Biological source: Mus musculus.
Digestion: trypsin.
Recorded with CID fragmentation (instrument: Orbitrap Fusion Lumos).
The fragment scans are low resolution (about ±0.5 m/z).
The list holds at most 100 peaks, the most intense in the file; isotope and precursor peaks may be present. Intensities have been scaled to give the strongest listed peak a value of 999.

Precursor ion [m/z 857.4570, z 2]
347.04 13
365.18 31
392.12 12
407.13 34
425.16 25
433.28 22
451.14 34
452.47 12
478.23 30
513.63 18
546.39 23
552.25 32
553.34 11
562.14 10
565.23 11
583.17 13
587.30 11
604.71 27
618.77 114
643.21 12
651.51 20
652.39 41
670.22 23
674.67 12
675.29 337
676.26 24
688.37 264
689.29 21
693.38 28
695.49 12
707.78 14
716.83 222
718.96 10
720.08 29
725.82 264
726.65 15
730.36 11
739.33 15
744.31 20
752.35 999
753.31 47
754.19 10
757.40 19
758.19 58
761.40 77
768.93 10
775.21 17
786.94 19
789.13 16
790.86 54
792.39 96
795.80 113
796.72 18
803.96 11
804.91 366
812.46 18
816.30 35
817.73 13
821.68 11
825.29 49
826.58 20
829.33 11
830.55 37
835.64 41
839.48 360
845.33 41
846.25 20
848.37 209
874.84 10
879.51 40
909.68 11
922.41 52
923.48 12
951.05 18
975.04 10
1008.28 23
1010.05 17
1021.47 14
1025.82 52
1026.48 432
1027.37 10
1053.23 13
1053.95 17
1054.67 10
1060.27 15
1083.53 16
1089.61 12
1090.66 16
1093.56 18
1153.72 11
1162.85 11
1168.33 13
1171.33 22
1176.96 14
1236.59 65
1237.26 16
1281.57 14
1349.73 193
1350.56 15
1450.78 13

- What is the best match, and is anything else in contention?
  (tmtpro)-QLM(ox)VSM(ox)PLLTASS (0.99)

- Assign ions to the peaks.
  365.18: y4, 433.28: b1, 478.23: y5, 546.39: b2, 675.29: b3-H2O, 688.37: y7, 689.29: y7 isotope, 693.38: b3, 792.39: b4, 848.37: precursor-H2O++, 879.51: b5, 922.41: y9, 923.48: y9 isotope, 1026.48: b6, 1027.37: b6 isotope, 1236.59: b8, 1349.73: b9, 1350.56: b9 isotope

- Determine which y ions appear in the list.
  y4, y5, y7 and y9.